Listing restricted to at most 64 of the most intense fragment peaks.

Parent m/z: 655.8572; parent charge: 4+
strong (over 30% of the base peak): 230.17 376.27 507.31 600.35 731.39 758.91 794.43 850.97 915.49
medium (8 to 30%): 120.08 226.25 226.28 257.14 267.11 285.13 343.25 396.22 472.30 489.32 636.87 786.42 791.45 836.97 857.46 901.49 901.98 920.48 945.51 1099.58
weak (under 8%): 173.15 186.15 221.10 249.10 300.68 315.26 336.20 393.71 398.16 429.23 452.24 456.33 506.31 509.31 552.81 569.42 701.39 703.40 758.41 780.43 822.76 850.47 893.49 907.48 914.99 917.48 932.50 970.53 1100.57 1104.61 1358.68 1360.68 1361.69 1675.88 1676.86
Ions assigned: 376.27 is y1 +K[TMT6plex] | 507.31 is y2 +M | 791.45 is y4 +HF | 396.22 is y4^2 | 920.48 is y5 +E | 1104.61 is y7 +AI | 552.81 is y7^2 | 945.51 is y12^2 | 343.25 is b1 +[TMT6plex]-L | 472.30 is b2 +E | 600.35 is b3 +Q | 731.39 is b4 +M | 915.49 is b6 +PS | 636.87 is b7^2 +K[TMT6plex] | 701.39 is b8^2 +E | 758.91 is b9^2 +D | 794.43 is b10^2 +A | 850.97 is b11^2 +I | 315.26 is a1 | 703.40 is a4 | 249.10 is internal-EH-H2O | 257.14 is internal-HF-CO | 267.11 is internal-EH | 285.13 is internal-HF | 786.42 is internal-PSK[TMT6plex]ED | 857.46 is internal-PSK[TMT6plex]EDA | 120.08 is F immonium | 230.17 is intact tag
Possible peptides:
- [TMT6plex]-LEQMPSK[TMT6plex]EDAIEHFMK[TMT6plex] [high, 99%]
PTMs: a TMT 6/10/11-plex tag on the N-terminus, a TMT 6/10/11-plex tag on K7 and a TMT 6/10/11-plex tag on K16
Elemental formula: C108[13C]12H193N24[15N]3O33S2
Share of listed intensity explained: 77%
Cleavages seen: 13 of 15
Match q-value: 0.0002
Source protein: Poly [ADP-ribose] polymerase 1 (PARP1, P09874)
Species: Homo sapiens
Precursor neutral mass: 2619.400 Da

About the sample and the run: Sample origin: Homo sapiens. The sample: strain: SaOS-2; material: osteosarcoma cells; tmt mix: MST4 overexpression and empty vector control, three replicates each. The sample was digested using trypsin. Fragmentation was carried out by HCD, with Orbitrap Fusion as the instrument.